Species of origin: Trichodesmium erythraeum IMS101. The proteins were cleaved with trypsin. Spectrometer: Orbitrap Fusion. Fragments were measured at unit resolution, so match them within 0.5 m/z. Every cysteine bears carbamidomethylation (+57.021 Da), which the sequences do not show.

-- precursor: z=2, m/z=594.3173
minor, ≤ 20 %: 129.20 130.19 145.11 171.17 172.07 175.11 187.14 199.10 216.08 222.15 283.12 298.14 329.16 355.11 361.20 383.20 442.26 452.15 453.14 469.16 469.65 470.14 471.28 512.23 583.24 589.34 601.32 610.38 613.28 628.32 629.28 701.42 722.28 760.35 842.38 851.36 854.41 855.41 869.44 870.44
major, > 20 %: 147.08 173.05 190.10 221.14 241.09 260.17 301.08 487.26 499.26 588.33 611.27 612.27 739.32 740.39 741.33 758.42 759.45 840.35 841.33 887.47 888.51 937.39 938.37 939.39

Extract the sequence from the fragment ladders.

The precursor ion at m/z 594.3173 carries charge 2+, so its neutral mass is 1186.620 Da.

y ions read from the C-terminal end; the starting point is water plus a proton (19.018):
y1 147.08: +128.06 = K/Q
y2 260.17: +113.09 = L/I
y4 487.26: +227.09 = maybe A + R, or K/Q + V, or L/I + N; order not shown
y5 588.33: +101.07 = T
y6 701.42: +113.09 = L/I
y7 758.42: +57.00 = G
y8 887.47: +129.05 = E
The last y ion falls 300.16 short of MH+, which corresponds to maybe H + Y, or N + W; order not shown

b ladder as read from the N-terminus, with a proton (1.007) as the base:
b2 173.05: +172.04 = maybe A + T, or D + G; order not shown
b3 301.08: +128.03 = K/Q

Combined: [172.04](K/Q)EGLT[227.09]L(K/Q). These steps give only the mass of each gap. Mass does not tell L from I, so L stands for either.

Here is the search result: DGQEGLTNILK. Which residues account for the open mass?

DG accounts for the 172.04 gap (calc. 172.048).
NI accounts for the 227.09 gap (calc. 227.127).
The peptide's calculated mass is 1186.619 Da.

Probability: 99%
Marked peaks: 145.11 is a2 | 147.08 is y1 | 173.05 is b2 | 260.17 is y2 | 283.12 is b3-H2O | 301.08 is b3 | 469.16 is b5-H2O | 487.26 is y4 | 583.24 is b6-NH3 | 588.33 is y5 | 589.34 is y5 13C | 701.42 is y6 | 758.42 is y7 | 759.45 is y7 13C | 869.44 is y8-H2O | 887.47 is y8 | 888.51 is y8 13C